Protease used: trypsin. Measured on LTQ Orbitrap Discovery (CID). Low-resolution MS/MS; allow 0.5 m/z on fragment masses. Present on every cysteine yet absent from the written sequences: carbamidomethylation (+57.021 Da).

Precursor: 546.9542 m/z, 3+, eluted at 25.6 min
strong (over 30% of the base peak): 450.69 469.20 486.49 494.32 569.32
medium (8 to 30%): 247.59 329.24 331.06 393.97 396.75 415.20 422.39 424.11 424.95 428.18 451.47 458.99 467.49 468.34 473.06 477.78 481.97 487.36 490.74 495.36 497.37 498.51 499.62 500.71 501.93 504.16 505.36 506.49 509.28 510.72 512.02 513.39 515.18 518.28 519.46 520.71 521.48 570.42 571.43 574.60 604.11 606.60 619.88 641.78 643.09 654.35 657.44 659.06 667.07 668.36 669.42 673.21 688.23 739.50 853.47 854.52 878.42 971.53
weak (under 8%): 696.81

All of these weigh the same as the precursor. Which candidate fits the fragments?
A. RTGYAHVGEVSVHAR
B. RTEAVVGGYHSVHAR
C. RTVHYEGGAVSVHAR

C = RTVHYEGGAVSVHAR.

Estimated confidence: almost certain
Annotated peaks:
a3 or b5(2+)	329.24
b6(2+)	393.97
b7(2+)	422.39
b8(2+)	450.69
b9(2+)	486.49
b4	494.32
b4+i	495.36
y5	569.32
y5+i	570.42
y12(2+)	641.78
b5	657.44
y6	668.36
y6+i	669.42
y7	739.50
y9	853.47
y9+i	854.52
b9	971.53